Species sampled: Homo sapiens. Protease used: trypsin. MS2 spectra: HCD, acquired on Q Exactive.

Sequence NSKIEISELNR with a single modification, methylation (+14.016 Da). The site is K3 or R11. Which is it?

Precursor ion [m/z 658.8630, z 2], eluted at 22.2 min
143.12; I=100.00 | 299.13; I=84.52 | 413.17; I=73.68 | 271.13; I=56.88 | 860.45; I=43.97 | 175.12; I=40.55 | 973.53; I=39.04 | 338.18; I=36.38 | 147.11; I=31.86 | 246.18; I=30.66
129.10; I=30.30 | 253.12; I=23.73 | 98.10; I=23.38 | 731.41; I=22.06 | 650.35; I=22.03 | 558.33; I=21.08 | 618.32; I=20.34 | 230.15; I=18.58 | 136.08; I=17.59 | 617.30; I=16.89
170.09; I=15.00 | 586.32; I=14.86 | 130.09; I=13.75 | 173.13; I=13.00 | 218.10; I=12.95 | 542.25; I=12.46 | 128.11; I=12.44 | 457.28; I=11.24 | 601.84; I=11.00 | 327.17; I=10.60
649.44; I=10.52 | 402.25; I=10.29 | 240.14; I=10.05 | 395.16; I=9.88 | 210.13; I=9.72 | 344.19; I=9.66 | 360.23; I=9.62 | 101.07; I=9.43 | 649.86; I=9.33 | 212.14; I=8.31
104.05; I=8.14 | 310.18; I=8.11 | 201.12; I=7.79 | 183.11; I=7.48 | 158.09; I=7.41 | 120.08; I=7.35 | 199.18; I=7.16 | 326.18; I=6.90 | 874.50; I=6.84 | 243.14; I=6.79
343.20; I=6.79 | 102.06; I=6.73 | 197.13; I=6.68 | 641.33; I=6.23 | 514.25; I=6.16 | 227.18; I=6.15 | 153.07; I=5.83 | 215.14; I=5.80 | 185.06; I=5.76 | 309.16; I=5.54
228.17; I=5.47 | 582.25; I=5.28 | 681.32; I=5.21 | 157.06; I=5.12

The modification is on K3: NSK[Methyl]IEISELNR. Checked against y1 at 175.12, y7 at 860.45 and y8 at 973.53: K3 fits, no fit for R11.

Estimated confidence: 90%
Explained peaks: 860.45 = y7 | 175.12 = y1 | 973.53 = y8 | 731.41 = y6 | 650.35 = precursor-NH3²⁺ | 558.33 = y9²⁺ | 618.32 = y5 | 586.32 = b5 | 457.28 = b4 | 601.84 = y10²⁺ | 327.17 = b3-NH3 | 402.25 = y3 | 344.19 = b3 | 649.86 = precursor-H2O²⁺ | 158.09 = y1-NH3 | 326.18 = b3-H2O | 102.06 = immonium E | 185.06 = b2-NH3